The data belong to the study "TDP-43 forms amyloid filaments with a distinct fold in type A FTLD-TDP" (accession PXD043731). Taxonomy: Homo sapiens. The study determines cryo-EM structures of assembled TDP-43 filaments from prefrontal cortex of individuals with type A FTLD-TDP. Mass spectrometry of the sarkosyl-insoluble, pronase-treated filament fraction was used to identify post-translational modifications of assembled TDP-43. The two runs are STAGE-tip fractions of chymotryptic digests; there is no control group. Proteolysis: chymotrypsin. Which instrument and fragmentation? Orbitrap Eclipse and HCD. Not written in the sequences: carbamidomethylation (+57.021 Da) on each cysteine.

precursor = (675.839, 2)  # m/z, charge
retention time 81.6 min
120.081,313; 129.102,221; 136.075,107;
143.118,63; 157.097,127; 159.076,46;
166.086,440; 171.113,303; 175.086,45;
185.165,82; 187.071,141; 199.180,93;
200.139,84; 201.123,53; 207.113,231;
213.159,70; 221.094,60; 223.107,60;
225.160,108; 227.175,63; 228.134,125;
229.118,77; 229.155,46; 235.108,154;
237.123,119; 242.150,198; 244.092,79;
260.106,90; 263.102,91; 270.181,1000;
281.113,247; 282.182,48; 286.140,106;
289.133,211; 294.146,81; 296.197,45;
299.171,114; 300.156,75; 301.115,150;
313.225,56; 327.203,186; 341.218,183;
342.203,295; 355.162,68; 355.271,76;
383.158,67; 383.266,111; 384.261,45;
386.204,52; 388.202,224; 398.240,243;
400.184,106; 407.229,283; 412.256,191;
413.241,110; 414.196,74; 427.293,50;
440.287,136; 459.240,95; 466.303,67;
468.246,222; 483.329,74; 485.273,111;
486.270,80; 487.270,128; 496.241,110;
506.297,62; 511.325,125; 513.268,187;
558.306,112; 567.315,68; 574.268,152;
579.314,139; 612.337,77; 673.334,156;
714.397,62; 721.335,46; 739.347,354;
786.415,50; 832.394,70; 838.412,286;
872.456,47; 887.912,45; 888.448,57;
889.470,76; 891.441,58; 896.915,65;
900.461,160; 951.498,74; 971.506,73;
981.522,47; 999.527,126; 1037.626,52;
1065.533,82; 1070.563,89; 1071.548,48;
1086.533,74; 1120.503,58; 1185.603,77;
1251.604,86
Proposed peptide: VGENLVCKVADF, probability 0.99
Mods: only the fixed ones | Calculated monoisotopic mass: 1349.6649 Da | Explained intensity: 37% | Bond coverage: 11 of 11 | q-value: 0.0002 | Observed mass: 1349.663 Da
Peak annotations: y1 +F 166.086, y2 +D 281.113, y5 +KVA 579.314, y6 +C 739.347, y7 +V 838.412, y8 +L 951.498, y9 +N 1065.533, y11 +GE 1251.604, b2 +VG 157.097, b3 +E 286.140, b4 +N 400.184, b5 +L 513.268, b6 +V 612.337, b8 +CK 900.461, b9 +V 999.527, b10 +A 1070.563, b11 +D 1185.603, y2-H2O 263.102, y6-H2O 721.335, b4-NH3 383.158, b5-NH3 496.241, b9-H2O 981.522, a2 129.102, a5 485.273, internal GEN 301.115, internal NLV 327.203, internal VCK 388.202, internal GENL 414.196, internal CKVA 459.240, internal VCKV 487.270, immonium F 120.081